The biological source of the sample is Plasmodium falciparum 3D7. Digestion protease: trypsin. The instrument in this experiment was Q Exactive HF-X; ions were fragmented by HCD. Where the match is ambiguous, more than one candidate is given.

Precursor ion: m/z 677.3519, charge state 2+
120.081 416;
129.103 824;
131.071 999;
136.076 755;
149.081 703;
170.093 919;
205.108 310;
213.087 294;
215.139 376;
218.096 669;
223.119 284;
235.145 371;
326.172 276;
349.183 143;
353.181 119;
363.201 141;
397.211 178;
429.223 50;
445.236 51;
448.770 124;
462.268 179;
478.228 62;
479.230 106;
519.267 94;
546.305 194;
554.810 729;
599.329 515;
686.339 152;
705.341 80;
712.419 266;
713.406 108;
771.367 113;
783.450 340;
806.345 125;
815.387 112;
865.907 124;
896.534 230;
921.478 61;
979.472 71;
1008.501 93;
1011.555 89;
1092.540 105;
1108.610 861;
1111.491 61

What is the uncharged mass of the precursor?
1352.689 Da, obtained as 2 × (m/z − 1.00728).

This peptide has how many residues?
12 residues in total.

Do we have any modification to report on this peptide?
No, nothing to report.

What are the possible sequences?
NMPDLAIHISSR
Conf.: 99%
Alternative assignments: nothing close

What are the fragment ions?
218.096 a2 | 326.172 int PDL | 349.183 y3 | 397.211 int PDLA | 445.236 y4-NH3 | 448.770 y8^2 | 462.268 y4 | 546.305 y10-NH3^2 | 554.810 y10^2 | 599.329 y5 | 712.419 y6 | 783.450 y7 | 896.534 y8 | 1011.555 y9 | 1092.540 b10 | 1108.610 y10